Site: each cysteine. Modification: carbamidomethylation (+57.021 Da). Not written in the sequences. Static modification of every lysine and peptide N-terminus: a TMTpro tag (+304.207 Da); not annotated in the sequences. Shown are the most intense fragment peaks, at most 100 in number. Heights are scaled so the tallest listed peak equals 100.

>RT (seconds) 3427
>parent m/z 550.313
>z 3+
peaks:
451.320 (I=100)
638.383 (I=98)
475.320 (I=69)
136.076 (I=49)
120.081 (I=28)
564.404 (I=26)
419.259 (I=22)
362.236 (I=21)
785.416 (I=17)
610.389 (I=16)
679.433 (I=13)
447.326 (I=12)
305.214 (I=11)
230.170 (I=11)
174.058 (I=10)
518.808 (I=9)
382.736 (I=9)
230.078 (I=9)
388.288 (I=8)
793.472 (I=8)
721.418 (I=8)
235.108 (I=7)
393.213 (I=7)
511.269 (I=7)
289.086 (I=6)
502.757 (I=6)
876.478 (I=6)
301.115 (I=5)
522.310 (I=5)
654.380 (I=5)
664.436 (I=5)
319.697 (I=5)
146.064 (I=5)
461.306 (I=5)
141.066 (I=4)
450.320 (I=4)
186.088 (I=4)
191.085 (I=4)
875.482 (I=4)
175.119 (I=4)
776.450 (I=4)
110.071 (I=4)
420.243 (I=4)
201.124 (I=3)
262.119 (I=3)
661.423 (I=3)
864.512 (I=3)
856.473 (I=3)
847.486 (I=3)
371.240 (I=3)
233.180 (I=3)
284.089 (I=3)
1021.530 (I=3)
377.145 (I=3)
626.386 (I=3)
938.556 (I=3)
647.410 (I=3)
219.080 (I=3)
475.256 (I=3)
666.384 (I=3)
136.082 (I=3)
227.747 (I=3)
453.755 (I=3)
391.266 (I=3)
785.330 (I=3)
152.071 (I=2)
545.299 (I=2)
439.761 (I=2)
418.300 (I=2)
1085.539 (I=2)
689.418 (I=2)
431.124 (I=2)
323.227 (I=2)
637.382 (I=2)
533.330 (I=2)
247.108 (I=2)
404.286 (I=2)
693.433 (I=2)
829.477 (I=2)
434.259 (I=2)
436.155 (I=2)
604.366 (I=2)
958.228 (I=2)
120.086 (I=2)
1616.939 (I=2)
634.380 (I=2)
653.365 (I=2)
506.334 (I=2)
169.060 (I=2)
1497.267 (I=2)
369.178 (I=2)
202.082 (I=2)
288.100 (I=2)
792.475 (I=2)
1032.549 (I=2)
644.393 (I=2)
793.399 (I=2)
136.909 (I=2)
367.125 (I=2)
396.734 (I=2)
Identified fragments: 451.32 -> y1; 564.40 -> y2; 679.43 -> y3; 793.47 -> y4; 864.51 -> y5; 362.24 -> b1; 475.32 -> b2; 638.38 -> b3; 785.42 -> b4; 661.42 -> y3-H2O; 776.45 -> y4-NH3; 847.49 -> y5-NH3; 721.42 -> b4-CH4SO; 1021.53 -> b7-CH4SO; 447.33 -> a2; 610.39 -> a3; 186.09 -> internal-AN; 191.09 -> internal-M(ox)A-CO; 202.08 -> internal-ND-CO; 219.08 -> internal-M(ox)A; 230.08 -> internal-ND; 301.12 -> internal-AND; 136.08 -> Imm-Y; 305.21 -> tag ion
Plausible peptides: {"GLYM(ox)ANDLK": "near certain"}
Modified residues: oxidation on M4 | Chemical formula: C61[13C]14H123N13[15N]4O21S | Calculated monoisotopic mass: 1647.9151 Da | Share of listed intensity explained: 62% | Backbone bonds with an ion: 8 of 8 | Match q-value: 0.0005 | Source protein: Glutathione S-transferase kappa 1 (GSTK1, Q9Y2Q3) | Position in protein: 63-71 | Species: Homo sapiens | Order not shown by the fragments: none

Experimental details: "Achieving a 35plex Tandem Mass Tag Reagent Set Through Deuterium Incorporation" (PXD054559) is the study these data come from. The sample analysed here came from Homo sapiens. Experimental condition: material: cells. Proteolysis: trypsin. Fragmentation technique: HCD.